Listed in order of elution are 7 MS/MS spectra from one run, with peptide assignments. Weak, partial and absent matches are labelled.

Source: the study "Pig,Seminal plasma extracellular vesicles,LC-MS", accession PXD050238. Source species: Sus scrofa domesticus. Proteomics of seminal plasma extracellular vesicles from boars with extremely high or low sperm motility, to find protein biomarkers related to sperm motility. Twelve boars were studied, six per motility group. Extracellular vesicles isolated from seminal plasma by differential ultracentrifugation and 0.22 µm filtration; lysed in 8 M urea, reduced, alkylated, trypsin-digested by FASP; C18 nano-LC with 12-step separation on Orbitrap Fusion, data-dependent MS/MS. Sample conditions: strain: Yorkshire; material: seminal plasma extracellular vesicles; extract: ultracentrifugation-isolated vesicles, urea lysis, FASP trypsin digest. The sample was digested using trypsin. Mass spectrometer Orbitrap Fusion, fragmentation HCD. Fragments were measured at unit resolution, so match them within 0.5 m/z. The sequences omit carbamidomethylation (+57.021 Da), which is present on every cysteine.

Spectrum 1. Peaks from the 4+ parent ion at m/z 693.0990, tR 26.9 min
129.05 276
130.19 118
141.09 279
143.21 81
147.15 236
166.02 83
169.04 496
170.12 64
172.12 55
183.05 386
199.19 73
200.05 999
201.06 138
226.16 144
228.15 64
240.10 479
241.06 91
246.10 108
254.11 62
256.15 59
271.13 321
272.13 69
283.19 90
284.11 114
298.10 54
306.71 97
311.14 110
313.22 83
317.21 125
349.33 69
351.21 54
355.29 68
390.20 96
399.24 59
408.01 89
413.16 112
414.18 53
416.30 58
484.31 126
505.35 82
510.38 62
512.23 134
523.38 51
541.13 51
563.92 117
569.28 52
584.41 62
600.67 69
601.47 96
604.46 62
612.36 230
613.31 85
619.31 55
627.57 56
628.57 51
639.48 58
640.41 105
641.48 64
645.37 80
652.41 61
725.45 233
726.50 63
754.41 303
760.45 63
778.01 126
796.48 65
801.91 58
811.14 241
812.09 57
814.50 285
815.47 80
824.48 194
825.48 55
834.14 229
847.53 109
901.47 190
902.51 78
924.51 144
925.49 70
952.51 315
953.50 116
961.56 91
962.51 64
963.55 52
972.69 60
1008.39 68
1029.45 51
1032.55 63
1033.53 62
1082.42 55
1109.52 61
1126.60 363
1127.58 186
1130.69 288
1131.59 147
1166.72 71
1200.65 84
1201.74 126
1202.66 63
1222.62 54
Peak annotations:
  200.05 b2
  183.05 b2-17
  271.13 b3
  754.41 y22^3+
  1130.69 y22^2+
  129.05 y1-18
  811.14 y16^2+
  147.15 y1
  834.14 b17^2+
  924.51 y18^2+
  778.01 y23^3+
  1201.74 y24^2+
  317.21 y3
  847.53 y8
  246.10 y2
  961.56 y9
  1200.65 y12
  645.37 y6
  962.51 y9 M+1
  228.15 y2-18
  1032.55 y10
  760.45 y7
  510.38 b6
  254.11 b3-17
  399.24 y4-17
  416.30 y4
  172.12 a2
  351.21 b4-17
Leading candidate: AQAPAAPADEVKPAETPAANSDQTVAVK + a sodium ion in place of a proton (+21.982 Da) (site open)
Certainty: 90%
Taxon: Sus scrofa

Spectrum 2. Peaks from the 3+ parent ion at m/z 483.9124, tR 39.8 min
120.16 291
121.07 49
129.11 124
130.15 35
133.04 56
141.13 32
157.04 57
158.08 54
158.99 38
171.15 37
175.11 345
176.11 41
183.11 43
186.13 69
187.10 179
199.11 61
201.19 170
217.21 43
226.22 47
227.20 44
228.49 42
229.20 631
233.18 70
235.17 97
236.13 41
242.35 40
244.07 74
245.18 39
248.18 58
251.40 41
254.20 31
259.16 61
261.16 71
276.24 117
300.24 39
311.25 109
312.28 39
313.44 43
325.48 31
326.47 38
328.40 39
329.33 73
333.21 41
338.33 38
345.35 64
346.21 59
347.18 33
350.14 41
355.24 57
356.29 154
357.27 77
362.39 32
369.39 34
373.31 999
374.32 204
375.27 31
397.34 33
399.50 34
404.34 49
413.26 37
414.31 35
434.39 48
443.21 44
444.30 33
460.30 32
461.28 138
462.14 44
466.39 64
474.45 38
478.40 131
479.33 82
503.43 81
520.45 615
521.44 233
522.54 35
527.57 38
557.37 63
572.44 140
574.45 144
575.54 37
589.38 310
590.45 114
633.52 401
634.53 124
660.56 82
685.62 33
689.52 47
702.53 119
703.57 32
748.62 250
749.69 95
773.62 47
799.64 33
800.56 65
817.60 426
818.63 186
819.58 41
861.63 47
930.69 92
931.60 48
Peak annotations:
  373.31 y3
  520.45 y4
  817.60 b7
  633.52 y5
  175.11 y1
  589.38 b5
  120.16 F immonium
  748.62 y6
  521.44 y4 M+1
  374.32 y3 M+1
  818.63 b7 M+1
  356.29 y3-17
  572.44 b5-17
  461.28 b4
  478.40 precursor-18^3+
  634.53 y5 M+1
  702.53 b6
  276.24 y2
  590.45 b5 M+1
  749.69 y6 M+1
  930.69 b8
  503.43 y4-17
  404.34 b3
  931.60 b8 M+1
  861.63 y7
  226.22 b2-18
  462.14 b4 M+1
  703.57 b6 M+1
Leading candidate: KN(+0.98)CGQLDIFPTR
Certainty: 99%
Modifications: deamidation on N2
Chemical formula: C62H100N18O20S
Calculated monoisotopic mass: 1448.7082 Da
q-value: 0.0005
Taxon: Sus scrofa
Order taken from the database: K1-C3

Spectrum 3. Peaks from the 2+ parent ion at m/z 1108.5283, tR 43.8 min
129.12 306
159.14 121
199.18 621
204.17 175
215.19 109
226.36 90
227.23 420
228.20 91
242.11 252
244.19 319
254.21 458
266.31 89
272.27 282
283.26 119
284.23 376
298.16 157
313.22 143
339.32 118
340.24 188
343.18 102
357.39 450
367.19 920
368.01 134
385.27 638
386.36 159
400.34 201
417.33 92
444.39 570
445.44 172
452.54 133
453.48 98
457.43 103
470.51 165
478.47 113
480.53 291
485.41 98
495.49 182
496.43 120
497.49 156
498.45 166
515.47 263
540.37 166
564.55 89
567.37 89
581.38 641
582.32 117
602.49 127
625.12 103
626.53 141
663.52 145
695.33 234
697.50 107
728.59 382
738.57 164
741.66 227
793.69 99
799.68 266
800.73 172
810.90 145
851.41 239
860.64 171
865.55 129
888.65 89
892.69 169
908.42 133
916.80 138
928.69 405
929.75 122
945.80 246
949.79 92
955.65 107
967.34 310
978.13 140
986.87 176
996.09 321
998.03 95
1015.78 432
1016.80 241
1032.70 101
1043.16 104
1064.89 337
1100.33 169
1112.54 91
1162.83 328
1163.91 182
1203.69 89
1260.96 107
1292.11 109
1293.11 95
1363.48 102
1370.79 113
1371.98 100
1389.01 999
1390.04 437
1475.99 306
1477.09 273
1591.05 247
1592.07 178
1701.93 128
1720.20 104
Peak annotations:
  1389.01 y11
  581.38 y4
  385.27 b4
  199.18 a2
  444.39 y3
  1390.04 y11 M+1
  1015.78 y8
  227.23 b2
  928.69 y7
  728.59 y5
  284.23 y2 or b3
  1162.83 y9
  967.34 y16^2+ or b17^2+
  1475.99 y12
  480.53 b5-18
  1477.09 y12 M+1
  799.68 y6
  1591.05 y13
  1016.80 y8 M+1
  741.66 b7
  1163.91 y9 M+1
  1592.07 y13 M+1
  445.44 y3 M+1
  498.45 b5
  470.51 a5
  738.57 y12^2+
  386.36 b4 M+1
  626.53 b6
  916.80 y15^2+
  1701.93 y14-17
  929.75 y7 M+1
  582.32 y4 M+1
  564.55 y4-17
  266.31 b3-18 or y2-18
Leading candidate: IIGTLQN(+0.98)SPEFSEAFHCHK
Certainty: 95%
Modifications: deamidation on N7
Chemical formula: C98H146N26O31S
Calculated monoisotopic mass: 2215.0368 Da
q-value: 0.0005
Order taken from the database: G3-T4, P9-E10, C17-K19

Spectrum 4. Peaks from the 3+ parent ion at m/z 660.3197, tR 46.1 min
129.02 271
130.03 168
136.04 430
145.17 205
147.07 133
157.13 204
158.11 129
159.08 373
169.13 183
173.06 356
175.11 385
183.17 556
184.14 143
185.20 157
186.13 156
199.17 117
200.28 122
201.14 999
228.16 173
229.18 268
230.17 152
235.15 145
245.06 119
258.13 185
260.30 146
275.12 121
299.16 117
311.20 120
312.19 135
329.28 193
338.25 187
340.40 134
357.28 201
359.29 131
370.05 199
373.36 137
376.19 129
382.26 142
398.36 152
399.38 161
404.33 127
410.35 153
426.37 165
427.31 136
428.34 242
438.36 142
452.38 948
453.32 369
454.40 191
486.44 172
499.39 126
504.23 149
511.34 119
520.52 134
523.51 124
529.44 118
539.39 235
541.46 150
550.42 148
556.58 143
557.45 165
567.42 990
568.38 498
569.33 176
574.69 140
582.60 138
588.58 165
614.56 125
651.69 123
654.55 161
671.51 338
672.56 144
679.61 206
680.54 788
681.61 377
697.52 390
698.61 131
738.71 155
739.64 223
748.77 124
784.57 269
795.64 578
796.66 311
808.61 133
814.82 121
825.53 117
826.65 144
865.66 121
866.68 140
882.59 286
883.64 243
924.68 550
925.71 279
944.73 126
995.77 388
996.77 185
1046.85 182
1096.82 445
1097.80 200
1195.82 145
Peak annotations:
  201.14 a2
  567.42 y4
  680.54 y5
  795.64 y6
  924.68 y7
  568.38 y4 M+1
  1096.82 y9
  136.04 Y immonium
  995.77 y8
  175.11 y1
  681.61 y5 M+1
  671.51 b7
  796.66 y6 M+1
  925.71 y7 M+1
  784.57 b8
  229.18 b2
  539.39 b5-18
  357.28 b3
  1097.80 y9 M+1
  329.28 a3
  338.25 y2
  996.77 y8 M+1
  486.44 b4
  557.45 b5
  550.42 y4-17
  1195.82 y10
  672.56 b7 M+1
  614.56 b6
Leading candidate: DIQEAGGIVTAEDLNN(+0.98)YR
Certainty: 50%
Close rivals: DIQEAGGIVTAEDLN(+0.98)NYR [50%]

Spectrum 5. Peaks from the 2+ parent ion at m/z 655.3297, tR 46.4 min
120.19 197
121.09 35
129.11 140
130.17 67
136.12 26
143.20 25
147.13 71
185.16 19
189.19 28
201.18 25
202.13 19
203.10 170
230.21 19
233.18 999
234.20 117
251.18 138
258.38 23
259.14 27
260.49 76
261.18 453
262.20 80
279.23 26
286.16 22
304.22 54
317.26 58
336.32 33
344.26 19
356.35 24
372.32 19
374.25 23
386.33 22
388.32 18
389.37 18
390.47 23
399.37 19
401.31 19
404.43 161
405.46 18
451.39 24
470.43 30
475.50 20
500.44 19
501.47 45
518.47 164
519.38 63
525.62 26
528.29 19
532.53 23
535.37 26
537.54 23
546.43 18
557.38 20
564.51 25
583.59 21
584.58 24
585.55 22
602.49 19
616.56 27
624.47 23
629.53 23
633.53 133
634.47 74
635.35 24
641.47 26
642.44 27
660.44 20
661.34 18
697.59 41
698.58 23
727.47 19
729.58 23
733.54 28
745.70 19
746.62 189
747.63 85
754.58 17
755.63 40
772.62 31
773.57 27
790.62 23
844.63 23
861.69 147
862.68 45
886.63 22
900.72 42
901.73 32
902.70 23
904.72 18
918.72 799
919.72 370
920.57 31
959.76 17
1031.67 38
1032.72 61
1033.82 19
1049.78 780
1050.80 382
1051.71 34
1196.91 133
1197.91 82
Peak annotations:
  233.18 a2
  918.72 y9
  1049.78 y10
  261.18 b2
  1050.80 y10 M+1
  919.72 y9 M+1
  120.19 F immonium
  746.62 y7
  518.47 y5
  404.43 y4
  861.69 y8
  633.53 y6
  1196.91 y11
  747.63 y7 M+1
  1197.91 y11 M+1
  260.49 y2
  519.38 y5 M+1
  501.47 y5-17
  862.68 y8 M+1
  900.72 y9-18
  1031.67 y10-18
  616.56 y6-17
  564.51 b5
  729.58 y7-17
  844.63 y8-17
  405.46 y4 M+1
Leading candidate: IFMGN(+0.98)LDNSGLK
Certainty: 95%
Modifications: deamidation on N5
Chemical formula: C57H92N14O19S
Calculated monoisotopic mass: 1308.6384 Da
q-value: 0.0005
Order taken from the database: S9-G10, L11-K12

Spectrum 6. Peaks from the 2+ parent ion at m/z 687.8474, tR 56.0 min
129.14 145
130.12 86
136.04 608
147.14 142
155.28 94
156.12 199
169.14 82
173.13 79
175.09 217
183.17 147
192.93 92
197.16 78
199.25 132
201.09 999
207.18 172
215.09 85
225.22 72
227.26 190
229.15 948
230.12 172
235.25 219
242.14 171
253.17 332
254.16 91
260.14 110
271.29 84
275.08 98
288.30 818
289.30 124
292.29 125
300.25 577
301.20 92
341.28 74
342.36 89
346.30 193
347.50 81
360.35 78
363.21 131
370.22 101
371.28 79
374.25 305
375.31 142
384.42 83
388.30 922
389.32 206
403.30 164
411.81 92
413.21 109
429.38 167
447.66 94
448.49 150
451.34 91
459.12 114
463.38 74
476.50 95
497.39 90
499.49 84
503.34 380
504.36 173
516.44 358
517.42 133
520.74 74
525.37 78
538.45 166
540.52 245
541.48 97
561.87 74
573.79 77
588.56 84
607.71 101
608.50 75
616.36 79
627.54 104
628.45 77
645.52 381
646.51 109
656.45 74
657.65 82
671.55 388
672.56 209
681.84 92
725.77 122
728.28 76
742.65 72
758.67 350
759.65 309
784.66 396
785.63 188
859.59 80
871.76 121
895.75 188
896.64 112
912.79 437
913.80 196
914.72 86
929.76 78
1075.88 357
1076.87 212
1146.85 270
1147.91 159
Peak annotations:
  201.09 a2
  229.15 b2
  288.30 y2
  136.04 Y immonium
  300.25 b3
  912.79 y7
  784.66 y6
  671.55 y5
  1075.88 y8
  1146.85 y9
  540.52 y4
  1076.87 y8 M+1
  672.56 y5 M+1
  913.80 y7 M+1
  785.63 y6 M+1
  538.45 y8^2+
  403.30 y3
  1147.91 y9 M+1
  541.48 y4 M+1
  463.38 b4
Leading candidate: DIAYQLMHN(+0.98)IR
Certainty: 98%
Modifications: deamidation on N9
Chemical formula: C60H95N17O18S
Calculated monoisotopic mass: 1373.6762 Da
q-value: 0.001
Order taken from the database: D1-I2, I10-R11

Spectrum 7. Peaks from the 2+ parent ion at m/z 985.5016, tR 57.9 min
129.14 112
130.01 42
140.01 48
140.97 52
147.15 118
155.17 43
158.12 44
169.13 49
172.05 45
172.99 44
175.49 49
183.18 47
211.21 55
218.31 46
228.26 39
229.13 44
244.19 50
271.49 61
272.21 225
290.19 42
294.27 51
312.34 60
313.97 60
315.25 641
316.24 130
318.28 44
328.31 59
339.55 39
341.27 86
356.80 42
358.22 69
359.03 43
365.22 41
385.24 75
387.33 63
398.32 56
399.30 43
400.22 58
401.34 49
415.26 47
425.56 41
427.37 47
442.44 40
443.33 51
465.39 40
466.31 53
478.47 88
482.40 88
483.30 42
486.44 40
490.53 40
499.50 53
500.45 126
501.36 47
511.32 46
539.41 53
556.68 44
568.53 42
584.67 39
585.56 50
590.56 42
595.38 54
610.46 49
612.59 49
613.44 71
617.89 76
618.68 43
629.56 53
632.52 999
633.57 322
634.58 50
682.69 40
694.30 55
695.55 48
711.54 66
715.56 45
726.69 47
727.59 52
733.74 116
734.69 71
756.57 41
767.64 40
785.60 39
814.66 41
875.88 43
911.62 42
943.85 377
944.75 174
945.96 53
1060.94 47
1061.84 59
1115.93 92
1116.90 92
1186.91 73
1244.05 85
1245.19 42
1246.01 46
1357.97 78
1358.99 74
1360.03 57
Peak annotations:
  632.52 y6
  315.25 y3
  943.85 y9
  633.57 y6 M+1
  272.21 b3
  944.75 y9 M+1
  500.45 b5
  147.15 y1
  733.74 y7
  129.14 y1-18
  1115.93 y11
  478.47 y4
  482.40 b5-18
  1244.05 y13
  1357.97 y14
  1358.99 y14 M+1
  1186.91 y12
  734.69 y7 M+1
  613.44 b6
  727.59 b7
  585.56 a6
  501.36 b5 M+1
  218.31 y2
  715.56 y7-18
  155.17 b2-18
  1245.19 y13 M+1
  756.57 a8
  767.64 b8-17
Leading candidate: GN(+0.98)VLN(+0.98)LNGAGDPLTPGYPAK
Certainty: 80%
Close rivals: GN(+0.98)VLNLN(+0.98)GAGDPLTPGYPAK [15%]